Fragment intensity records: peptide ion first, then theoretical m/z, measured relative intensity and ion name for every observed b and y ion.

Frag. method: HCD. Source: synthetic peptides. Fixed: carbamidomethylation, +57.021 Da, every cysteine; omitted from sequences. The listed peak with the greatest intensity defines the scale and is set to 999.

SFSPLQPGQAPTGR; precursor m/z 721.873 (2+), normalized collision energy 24
235.108 70 b2
322.140 60 b3
419.193 20 b4
430.241 100 y4
456.238 50 y9(2+)
501.278 70 y5
532.277 60 b5
561.307 679 y11(2+)
604.823 330 y12(2+)
660.335 180 b6
686.358 30 y7
783.411 999 y8
911.469 100 y9
942.468 10 b9
1013.505 20 b10
1024.553 20 y10
1121.606 80 y11
1208.638 20 y12

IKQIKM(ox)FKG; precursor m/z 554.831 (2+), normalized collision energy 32
204.134 350 y2
242.186 699 b2
351.203 170 y3
370.245 490 b3
434.241 150 y7(2+)
483.329 80 b4
498.289 949 y8(2+)
517.315 180 b8(2+)
626.333 360 y5
739.417 609 y6
867.476 999 y7
905.528 100 b7
995.571 140 y8

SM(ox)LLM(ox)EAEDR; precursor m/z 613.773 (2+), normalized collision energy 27
175.119 120 y1
235.075 999 b2
290.146 130 y2
348.159 749 b3
383.655 40 y6(2+)
419.188 120 y3
440.197 50 y7(2+)
461.243 150 b4
490.226 220 y4
496.740 130 y8(2+)
570.257 90 y9(2+)
608.278 50 b5
619.268 380 y5
737.321 20 b6
766.304 929 y6
808.358 20 b7
879.388 769 y7
937.401 10 b8
992.472 949 y8

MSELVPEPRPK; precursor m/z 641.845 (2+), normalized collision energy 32
147.113 40 y1
219.080 60 b2
244.166 180 y2
348.122 210 b3
362.211 30 y6(2+)
461.206 200 b4
497.319 260 y4
560.275 40 b5
576.325 10 y10(2+)
626.362 20 y5
723.415 999 y6
822.483 150 y7
935.567 60 y8
1039.524 110 b9
1064.610 40 y9
1151.642 20 y10

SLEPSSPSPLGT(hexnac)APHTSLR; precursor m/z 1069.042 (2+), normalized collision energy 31
175.119 90 y1
201.123 579 b2
330.166 160 b3
601.283 150 b6
710.394 999 y6
781.432 410 y7
785.368 150 b8
904.463 370 y16(2+)
1352.717 330 y11
1536.802 509 y13